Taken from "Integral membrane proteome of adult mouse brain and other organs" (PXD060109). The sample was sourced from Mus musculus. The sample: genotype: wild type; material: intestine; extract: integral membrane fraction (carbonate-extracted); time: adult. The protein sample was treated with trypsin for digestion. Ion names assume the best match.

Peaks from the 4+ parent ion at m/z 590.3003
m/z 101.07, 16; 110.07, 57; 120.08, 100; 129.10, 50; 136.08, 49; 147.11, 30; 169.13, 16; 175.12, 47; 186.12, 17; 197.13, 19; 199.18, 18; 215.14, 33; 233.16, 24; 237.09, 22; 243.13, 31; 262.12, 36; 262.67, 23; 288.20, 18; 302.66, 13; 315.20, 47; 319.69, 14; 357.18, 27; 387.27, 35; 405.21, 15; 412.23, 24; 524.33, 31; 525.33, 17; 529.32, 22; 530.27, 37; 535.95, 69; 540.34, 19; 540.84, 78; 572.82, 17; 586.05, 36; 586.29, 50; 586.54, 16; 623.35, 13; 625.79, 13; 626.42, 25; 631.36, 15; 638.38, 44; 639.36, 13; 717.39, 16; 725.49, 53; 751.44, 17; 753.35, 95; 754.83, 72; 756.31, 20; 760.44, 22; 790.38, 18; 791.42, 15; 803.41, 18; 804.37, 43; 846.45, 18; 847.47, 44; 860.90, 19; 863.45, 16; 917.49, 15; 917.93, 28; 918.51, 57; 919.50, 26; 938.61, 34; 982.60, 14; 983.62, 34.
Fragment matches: 110.07 -> immonium H | 175.12 -> y1 | 262.67 -> y4^2+ | 288.20 -> y2 | 319.69 -> y5^2+ | 387.27 -> y3 | 412.23 -> b4 | 524.33 -> y4 | 535.95 -> y13^3+ | 586.05 -> p-NH3^4+ | 586.29 -> p-NH3^4+ M+1 | 625.79 -> b11^2+ | 638.38 -> y5 | 753.35 -> b7 | 754.83 -> b13^2+ | 756.31 -> internal PERDEE | 803.41 -> y13^2+ | 804.37 -> b14^2+ | 860.90 -> b15^2+ | 917.93 -> b16^2+
First choice: RAPSPEDPERDEEVLNHVLR [almost certain, 99%]
Chemical formula: C99H160N32O35 | Theoretical neutral mass: 2357.1724 Da | Explained intensity: 38% | Bonds covered: 10 of 19 | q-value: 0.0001 | Protein's organism: Mus musculus | Neutral mass: 2357.172 Da
Likely interfering peptide: IENVVLVVPAK (2+, m/z 590.87): 147.11 -> y1 | 243.13 -> b2 | 315.20 -> y3 | 357.18 -> b3 | 626.42 -> y6 | 725.49 -> y7